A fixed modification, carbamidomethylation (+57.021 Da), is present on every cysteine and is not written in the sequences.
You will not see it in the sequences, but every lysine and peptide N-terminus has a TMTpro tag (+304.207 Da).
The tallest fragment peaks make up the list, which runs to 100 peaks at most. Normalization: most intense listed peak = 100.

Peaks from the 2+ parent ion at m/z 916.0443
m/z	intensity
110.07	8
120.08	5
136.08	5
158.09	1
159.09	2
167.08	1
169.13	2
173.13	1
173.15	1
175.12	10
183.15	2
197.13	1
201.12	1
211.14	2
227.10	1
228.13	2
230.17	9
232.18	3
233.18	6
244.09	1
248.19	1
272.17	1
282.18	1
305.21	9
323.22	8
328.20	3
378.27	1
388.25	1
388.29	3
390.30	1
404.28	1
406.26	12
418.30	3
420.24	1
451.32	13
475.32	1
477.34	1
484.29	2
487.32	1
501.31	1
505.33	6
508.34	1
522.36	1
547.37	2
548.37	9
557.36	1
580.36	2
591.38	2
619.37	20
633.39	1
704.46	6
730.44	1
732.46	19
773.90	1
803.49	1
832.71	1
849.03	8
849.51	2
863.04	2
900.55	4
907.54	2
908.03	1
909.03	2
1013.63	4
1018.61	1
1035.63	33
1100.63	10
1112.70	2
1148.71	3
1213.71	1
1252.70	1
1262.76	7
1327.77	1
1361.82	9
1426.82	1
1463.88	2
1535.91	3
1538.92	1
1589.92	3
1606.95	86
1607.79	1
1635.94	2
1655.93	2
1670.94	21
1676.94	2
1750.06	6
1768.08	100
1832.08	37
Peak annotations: y1-NH3 (158.09); y1 (175.12); whole tag (305.21); a1 (378.27); b1 (406.26); a2 (477.34); y4-NH3 (484.29); b2-H2O (487.32); y4 (501.31); b2 (505.33); a3 (591.38); b3 (619.37); a4 (704.46); b4 (732.46); b6 (900.55); p-NH3++ (907.54); b7 (1013.63); y10-CH4SO (1035.63); b8 (1112.70); y11-CH4SO (1148.71); y12-CH4SO (1262.76); y13-CH4SO (1361.82)
Peptide candidates:
- TVNIPALVAM[+15.9949]NLVR [high, 99%]
Calculated mass: 1830.0722 Da | Precursor mass error: +1.0 ppm | Explained intensity: 27% | Bond coverage: 9 of 13 | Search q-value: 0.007 | Source protein: Lysosome membrane protein 2 (SCARB2, A0A9F2WLS3) | Species: Python bivittatus | Order taken from the database: P5-A6, A9-M10, N11-V13

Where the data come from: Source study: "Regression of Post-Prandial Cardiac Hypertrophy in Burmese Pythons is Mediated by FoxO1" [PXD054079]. The biological source of the sample is Python bivittatus. Sample details: material: heart ventricle tissue; mixed: pooled feeding timepoints (TMT multiplex). The digest was prepared with trypsin. The instrument used was Q Exactive HF-X. The software merged each recognised isotope cluster into one peak at charge 1.